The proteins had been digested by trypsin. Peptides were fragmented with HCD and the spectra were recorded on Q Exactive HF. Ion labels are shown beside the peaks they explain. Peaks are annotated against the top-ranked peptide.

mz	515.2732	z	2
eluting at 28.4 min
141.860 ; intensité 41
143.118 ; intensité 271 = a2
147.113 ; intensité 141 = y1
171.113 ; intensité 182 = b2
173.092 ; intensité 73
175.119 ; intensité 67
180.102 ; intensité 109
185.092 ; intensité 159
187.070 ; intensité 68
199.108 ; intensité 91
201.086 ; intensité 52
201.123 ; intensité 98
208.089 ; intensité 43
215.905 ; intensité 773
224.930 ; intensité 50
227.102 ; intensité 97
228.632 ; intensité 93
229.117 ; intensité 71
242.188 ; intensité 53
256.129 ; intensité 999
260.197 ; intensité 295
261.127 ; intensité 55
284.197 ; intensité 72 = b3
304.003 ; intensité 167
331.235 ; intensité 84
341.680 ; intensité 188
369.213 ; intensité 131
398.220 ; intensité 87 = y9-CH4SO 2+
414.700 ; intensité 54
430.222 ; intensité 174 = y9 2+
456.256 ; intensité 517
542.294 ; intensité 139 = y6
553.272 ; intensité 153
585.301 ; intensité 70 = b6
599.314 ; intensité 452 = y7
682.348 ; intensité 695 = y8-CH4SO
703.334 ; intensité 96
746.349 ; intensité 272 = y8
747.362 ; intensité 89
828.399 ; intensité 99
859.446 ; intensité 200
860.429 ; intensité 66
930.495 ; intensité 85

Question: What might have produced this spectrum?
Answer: AVIM[+15.9949]GPPGSGK, firm, 99%